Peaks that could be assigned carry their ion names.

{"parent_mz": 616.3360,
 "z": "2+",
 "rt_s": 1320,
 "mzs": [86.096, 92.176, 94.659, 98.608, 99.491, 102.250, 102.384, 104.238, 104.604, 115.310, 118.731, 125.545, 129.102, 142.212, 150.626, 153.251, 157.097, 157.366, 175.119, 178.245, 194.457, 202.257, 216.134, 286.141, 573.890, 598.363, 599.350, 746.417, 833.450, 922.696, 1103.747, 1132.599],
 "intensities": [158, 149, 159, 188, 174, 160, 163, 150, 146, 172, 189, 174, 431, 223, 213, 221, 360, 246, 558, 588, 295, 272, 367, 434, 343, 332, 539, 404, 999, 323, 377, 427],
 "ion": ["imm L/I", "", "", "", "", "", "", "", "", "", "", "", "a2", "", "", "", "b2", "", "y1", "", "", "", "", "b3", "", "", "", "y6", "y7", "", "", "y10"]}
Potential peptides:
#1 VGELSNTEKVR	0.99
PTMs: none | Molecular formula: C51H90N16O19 | Theoretical neutral mass: 1230.6568 Da | Matched intensity: 38% | Bond coverage: 6 of 10 | Neutral mass: 1230.657 Da

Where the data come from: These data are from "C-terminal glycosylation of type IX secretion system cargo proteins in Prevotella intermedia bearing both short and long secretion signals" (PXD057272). Origin (species): Prevotella intermedia ATCC 25611 = DSM 20706. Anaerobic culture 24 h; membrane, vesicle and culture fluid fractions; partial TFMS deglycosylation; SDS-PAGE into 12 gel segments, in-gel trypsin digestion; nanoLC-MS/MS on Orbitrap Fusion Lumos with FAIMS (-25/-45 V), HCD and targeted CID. Protein cleavage by trypsin. Measured on Orbitrap Fusion Lumos.